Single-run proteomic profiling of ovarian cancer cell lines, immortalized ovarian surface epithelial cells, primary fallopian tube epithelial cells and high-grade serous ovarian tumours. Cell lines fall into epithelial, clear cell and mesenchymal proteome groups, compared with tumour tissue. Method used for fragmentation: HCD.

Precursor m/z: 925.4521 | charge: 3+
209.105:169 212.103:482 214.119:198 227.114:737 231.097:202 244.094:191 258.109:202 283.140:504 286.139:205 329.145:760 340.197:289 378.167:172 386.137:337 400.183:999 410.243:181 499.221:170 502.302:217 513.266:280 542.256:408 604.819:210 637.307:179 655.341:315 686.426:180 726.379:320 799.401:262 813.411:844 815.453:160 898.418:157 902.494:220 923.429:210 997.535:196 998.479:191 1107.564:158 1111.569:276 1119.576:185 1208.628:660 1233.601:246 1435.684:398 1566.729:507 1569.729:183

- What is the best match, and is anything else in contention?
  [+43.0058]-VADALTNAVAHVDDMPNALSALSDLHA [0.99]

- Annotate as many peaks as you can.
  b4 (400.183); y8 (813.411); b3 (329.145); y2 (227.114); y12 (1208.628); b15 (1566.729); int. PNA (283.140); int. PN (212.103); y5 (542.256); b14 (1435.684); y7 (726.379); y6 (655.341); y3 (340.197); b5 (513.266); y11 (1111.569); b8 (799.401); y12^2+ (604.819); int. ADA (258.109); b2 (214.119); y10 (997.535); y15 (1569.729); y2-H2O (209.105)

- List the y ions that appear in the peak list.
  y2, y3, y5, y6, y7, y8, y10, y11, y12 and y15.